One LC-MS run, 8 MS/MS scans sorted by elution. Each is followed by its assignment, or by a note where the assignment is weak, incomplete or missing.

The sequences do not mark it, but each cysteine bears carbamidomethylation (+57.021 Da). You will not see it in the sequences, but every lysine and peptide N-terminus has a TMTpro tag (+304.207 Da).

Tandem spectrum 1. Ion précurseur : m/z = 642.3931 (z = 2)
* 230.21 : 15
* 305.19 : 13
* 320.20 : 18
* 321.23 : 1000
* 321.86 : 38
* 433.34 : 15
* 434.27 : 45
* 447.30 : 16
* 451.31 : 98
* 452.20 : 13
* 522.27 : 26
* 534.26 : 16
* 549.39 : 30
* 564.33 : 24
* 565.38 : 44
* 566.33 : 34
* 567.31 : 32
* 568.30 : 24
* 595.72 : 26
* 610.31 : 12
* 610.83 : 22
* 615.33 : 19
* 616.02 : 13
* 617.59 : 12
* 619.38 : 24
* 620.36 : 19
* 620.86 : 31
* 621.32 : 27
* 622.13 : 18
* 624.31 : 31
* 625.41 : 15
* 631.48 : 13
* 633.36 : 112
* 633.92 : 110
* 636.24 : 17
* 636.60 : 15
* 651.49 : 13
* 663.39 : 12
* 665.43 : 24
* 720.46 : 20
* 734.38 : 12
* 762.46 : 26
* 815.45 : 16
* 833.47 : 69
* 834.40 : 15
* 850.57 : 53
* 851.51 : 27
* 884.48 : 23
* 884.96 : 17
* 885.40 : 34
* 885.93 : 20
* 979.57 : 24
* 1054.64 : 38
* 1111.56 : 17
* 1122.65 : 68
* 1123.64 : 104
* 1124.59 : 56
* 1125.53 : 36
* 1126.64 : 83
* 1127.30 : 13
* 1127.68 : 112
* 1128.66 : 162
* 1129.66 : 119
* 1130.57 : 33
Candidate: GATVEAK 90%
Modified residues: only the fixed ones
Protein's organism: Homo sapiens
Neutral mass: 1282.772 Da
Residues the ladder does not order: G1-E5
Peak annotations:
434.27: y1-NH3
451.31: y1
452.20: y1 13C
522.27: y2
762.46: b5

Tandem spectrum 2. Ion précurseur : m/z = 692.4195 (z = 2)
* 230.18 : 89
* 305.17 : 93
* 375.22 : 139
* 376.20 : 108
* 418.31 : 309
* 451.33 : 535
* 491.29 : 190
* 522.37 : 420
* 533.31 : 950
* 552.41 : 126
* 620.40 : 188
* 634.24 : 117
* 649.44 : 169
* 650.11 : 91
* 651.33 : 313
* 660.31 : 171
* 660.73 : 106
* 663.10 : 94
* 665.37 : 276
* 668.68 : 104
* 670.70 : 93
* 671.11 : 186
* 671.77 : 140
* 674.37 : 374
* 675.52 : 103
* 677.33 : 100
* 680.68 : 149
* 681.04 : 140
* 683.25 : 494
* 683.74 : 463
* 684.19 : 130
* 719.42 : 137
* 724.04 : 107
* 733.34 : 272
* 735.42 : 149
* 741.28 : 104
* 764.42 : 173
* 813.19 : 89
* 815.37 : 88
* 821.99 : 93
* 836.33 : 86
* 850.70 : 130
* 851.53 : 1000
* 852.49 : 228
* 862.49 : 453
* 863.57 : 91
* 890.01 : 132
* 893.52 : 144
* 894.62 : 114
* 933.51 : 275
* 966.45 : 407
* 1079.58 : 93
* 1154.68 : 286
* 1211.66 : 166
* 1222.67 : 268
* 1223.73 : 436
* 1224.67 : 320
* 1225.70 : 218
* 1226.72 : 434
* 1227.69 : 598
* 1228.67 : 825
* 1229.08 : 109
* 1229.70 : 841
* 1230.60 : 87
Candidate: LDSIEAK 99%
Modified residues: only the fixed ones
Protein's organism: Homo sapiens
Neutral mass: 1382.824 Da
Residues the ladder does not order: none
Peak annotations:
418.31: b1
451.33: y1
522.37: y2
533.31: b2
620.40: b3
651.33: y3
683.25: precursor-H2O^2+
733.34: b4
764.42: y4
851.53: y5
852.49: y5 13C
862.49: b5
863.57: b5 13C
933.51: b6
966.45: y6

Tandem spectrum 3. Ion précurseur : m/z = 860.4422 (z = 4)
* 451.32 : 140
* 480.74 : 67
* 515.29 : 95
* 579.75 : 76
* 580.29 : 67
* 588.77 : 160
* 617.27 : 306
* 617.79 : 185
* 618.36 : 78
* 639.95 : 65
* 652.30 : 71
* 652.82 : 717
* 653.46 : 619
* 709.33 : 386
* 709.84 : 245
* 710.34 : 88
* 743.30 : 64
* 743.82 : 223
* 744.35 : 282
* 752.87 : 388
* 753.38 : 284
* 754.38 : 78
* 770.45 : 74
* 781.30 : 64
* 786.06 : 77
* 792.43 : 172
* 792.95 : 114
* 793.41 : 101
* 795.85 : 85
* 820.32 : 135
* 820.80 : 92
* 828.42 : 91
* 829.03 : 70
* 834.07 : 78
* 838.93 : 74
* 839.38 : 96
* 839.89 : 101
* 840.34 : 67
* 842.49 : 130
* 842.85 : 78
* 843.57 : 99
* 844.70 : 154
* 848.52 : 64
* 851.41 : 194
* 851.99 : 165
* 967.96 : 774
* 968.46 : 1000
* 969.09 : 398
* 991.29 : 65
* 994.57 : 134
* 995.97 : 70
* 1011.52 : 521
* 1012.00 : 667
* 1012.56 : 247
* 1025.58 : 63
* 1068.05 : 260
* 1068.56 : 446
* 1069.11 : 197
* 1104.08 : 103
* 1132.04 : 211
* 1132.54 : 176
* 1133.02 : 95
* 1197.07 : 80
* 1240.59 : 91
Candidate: GHSTCLSEGALSPDGTVLATASHDGYVK 90%
Modified residues: only the fixed ones
Protein's organism: Homo sapiens
Neutral mass: 3437.740 Da
Residues the ladder does not order: G1-L6, P13-D24, G25-V27
Peak annotations:
451.32: y1
480.74: b6^2+
588.77: b8^2+
617.27: b9^2+
652.82: b10^2+
709.33: b11^2+
752.87: b12^2+
770.45: y4
968.46: y16^2+
1012.00: y17^2+
1068.56: y18^2+
1104.08: y19^2+
1132.04: y20^2+
1197.07: y21^2+
1240.59: y22^2+

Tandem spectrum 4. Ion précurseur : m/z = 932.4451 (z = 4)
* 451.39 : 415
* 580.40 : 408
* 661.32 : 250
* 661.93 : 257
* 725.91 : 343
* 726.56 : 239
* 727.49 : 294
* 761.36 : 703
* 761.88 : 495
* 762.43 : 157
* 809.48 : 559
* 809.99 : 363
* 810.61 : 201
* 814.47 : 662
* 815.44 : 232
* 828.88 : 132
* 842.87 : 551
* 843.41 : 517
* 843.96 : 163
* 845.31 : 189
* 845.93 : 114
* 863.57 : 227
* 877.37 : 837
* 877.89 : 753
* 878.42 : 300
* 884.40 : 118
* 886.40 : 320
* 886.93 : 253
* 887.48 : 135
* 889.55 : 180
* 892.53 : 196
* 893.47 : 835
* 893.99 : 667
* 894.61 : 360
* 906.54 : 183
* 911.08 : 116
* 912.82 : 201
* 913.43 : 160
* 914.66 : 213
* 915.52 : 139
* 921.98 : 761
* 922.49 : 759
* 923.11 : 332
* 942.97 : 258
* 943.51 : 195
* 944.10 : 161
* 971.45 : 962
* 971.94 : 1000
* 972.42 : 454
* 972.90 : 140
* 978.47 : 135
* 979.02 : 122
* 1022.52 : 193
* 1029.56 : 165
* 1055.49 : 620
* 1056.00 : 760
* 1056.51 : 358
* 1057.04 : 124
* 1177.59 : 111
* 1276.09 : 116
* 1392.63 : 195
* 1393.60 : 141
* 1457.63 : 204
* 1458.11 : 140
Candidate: NSM[Oxidation]HVDMADEAYSIGPAPSQQSYLSM[Oxidation]EK 50%; alternatively NSMHVDM[Oxidation]ADEAYSIGPAPSQQSYLSM[Oxidation]EK 45%
Localization is not certain.
Protein's organism: Homo sapiens
Neutral mass: 3725.751 Da
Peak annotations (top candidate):
451.39: y1
580.40: y2
661.32: b9^2+
725.91: b10^2+
727.49: y3
761.36: b11^2+ or y10^2+
809.48: y11^2+
814.47: y4
815.44: y4 13C
842.87: b12^2+
886.40: b13^2+
889.55: b5
893.47: y13^2+
921.98: y14^2+
942.97: b14^2+
971.45: b15^2+
978.47: y15^2+
1022.52: y16^2+
1055.49: b17^2+
1177.59: y7
1457.63: b24^2+

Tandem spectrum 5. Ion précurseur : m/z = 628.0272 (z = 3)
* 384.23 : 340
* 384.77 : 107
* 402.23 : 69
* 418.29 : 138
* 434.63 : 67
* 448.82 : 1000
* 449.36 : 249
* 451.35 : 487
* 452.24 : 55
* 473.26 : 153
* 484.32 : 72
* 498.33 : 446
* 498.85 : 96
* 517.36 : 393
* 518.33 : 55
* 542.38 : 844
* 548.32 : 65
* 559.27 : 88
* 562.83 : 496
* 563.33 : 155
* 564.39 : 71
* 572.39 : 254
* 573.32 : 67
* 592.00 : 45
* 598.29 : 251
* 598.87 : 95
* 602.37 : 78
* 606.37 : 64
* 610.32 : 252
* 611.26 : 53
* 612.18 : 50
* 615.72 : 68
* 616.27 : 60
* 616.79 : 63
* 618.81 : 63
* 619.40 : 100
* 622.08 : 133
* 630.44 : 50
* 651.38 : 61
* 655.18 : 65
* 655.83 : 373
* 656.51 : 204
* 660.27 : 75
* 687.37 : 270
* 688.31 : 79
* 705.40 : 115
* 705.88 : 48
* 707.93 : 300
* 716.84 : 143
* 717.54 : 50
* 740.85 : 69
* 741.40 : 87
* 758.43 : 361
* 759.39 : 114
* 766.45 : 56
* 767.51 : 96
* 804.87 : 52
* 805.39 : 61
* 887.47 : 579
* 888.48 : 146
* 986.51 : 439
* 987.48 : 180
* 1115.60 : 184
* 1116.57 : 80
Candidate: IVLHEVEADVAQVR 99%
Modified residues: only the fixed ones
Neutral mass: 1881.060 Da
Residues the ladder does not order: V13-R14
Peak annotations:
384.23: y3-H2O or b4^2+
402.23: y3
418.29: b1
448.82: b5^2+
473.26: y4
498.33: b6^2+
517.36: b2
518.33: b2 13C
562.83: b7^2+
572.39: y5
573.32: y5 13C
598.29: b8^2+
602.37: a3
622.08: precursor-H2O^3+
630.44: b3
655.83: b9^2+
687.37: y6
688.31: y6 13C
705.40: b10^2+
740.85: b11^2+
758.43: y7
759.39: y7 13C
767.51: b4
804.87: b12^2+
887.47: y8
888.48: y8 13C
986.51: y9
987.48: y9 13C
1115.60: y10
1116.57: y10 13C

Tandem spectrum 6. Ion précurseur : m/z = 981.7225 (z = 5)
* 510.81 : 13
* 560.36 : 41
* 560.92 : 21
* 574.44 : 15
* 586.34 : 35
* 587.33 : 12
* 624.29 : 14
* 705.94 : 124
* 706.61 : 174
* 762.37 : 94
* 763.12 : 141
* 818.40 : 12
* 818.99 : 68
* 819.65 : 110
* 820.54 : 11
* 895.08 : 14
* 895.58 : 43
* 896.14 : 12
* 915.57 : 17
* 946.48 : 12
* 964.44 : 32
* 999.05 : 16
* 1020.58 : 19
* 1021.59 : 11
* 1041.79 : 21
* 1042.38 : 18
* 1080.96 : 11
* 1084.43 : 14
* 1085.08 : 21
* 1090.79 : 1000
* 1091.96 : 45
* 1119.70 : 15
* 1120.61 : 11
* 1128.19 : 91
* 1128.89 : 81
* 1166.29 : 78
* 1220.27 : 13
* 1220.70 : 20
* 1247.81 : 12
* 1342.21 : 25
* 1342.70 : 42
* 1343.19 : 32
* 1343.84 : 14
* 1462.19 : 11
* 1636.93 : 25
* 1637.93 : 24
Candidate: VAVSTEEVQYLIPPESQVEKPVAEDEPAAGDKPAAAEQ 60%; alternatively anything else 40%
Neutral mass: 4903.576 Da
Peak annotations:
560.36: b8^2+
586.34: y6
587.33: y6 13C
705.94: b10^2+
762.37: b5
818.99: b12^2+
1128.19: y27^3+
1128.89: b18-H2O^2+
1636.93: b12
1637.93: b12 13C

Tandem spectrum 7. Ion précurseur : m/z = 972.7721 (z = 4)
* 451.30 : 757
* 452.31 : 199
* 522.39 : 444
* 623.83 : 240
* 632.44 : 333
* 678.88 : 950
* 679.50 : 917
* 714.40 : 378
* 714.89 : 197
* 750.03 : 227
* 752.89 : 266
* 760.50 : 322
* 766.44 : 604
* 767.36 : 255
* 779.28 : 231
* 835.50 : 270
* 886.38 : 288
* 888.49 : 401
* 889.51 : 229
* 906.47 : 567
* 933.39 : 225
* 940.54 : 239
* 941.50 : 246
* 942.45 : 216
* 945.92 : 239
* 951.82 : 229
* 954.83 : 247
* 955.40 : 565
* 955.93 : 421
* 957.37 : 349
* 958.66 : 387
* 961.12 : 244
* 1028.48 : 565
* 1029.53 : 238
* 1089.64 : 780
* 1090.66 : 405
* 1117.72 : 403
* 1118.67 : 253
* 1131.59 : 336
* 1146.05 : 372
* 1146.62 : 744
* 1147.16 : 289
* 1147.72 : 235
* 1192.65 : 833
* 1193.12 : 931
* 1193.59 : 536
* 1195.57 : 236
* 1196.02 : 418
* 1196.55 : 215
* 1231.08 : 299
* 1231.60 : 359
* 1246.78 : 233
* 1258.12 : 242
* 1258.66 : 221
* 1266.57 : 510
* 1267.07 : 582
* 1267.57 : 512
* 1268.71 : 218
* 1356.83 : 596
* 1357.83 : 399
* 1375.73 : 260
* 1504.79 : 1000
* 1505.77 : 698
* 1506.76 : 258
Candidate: TLLQQTQEEEPSTQSSQAVAAPLGPLLDEAK 99%
Modified residues: only the fixed ones
Protein's organism: Homo sapiens
Neutral mass: 3887.059 Da
Residues the ladder does not order: T1-L3, T6-Q7, P11-A18, P22-L23, P25-L27, D28-E29
Peak annotations:
451.30: y1
452.31: y1 13C
522.39: y2
623.83: b8^2+
632.44: b3
678.88: y10^2+
714.40: y11^2+
750.03: y12^2+
752.89: b10^2+
760.50: b4
766.44: y4
767.36: y4 13C
888.49: b5
889.51: b5 13C
1089.64: y7
1090.66: y7 13C
1117.72: b7
1118.67: b7 13C
1146.05: b18^2+
1146.62: y8
1193.12: y21^2+
1196.02: b19^2+
1231.60: b20^2+
1246.78: b8
1267.07: b21^2+
1356.83: y10
1357.83: y10 13C
1375.73: b9
1504.79: b10
1505.77: b10 13C

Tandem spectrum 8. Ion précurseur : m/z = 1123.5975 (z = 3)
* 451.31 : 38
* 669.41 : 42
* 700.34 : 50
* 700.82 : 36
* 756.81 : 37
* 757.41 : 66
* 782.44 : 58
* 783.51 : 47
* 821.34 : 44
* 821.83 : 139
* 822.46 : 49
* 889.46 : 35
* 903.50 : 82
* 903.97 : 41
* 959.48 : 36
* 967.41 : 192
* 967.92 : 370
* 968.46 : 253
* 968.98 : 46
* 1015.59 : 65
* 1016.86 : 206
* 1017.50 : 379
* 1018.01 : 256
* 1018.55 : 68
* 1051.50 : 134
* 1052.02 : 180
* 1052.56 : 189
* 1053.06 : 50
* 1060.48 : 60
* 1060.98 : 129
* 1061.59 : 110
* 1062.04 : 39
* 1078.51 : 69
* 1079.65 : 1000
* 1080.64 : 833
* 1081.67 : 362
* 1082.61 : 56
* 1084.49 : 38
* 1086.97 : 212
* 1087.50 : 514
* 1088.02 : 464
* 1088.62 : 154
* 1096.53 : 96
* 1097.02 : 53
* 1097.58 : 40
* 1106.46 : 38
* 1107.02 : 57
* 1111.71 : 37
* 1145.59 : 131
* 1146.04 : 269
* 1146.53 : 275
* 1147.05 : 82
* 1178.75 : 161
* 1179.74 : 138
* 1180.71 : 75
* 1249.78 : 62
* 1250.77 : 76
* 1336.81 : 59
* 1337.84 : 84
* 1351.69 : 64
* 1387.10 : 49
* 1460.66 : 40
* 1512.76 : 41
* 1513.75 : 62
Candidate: VDIDDHTDLAIEYEVSAVPTVLAM[Oxidation]K 90%
Modified residues: oxidation on M24
Protein's organism: Homo sapiens
Neutral mass: 3367.771 Da
Residues the ladder does not order: V1-A10, Y13-E14, P19-V21, A23-M24
Peak annotations:
451.31: y1
669.41: y3
700.34: b10^2+
782.44: y4
821.83: b12^2+
967.92: b14^2+
1017.50: b15^2+
1051.50: b16-H2O^2+
1060.98: b16^2+
1061.59: y7-H2O
1079.65: y7
1080.64: y7 13C
1086.97: b17-H2O^2+
1096.53: b17^2+
1146.04: b18^2+
1178.75: y8
1179.74: y8 13C
1249.78: y9
1336.81: y10
1512.76: b11

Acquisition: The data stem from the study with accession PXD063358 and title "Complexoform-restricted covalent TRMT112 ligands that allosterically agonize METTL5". The sample comes from Homo sapiens. Protease used: trypsin. Fragmentation method: CID. Fragment m/z values are accurate only to about 0.5.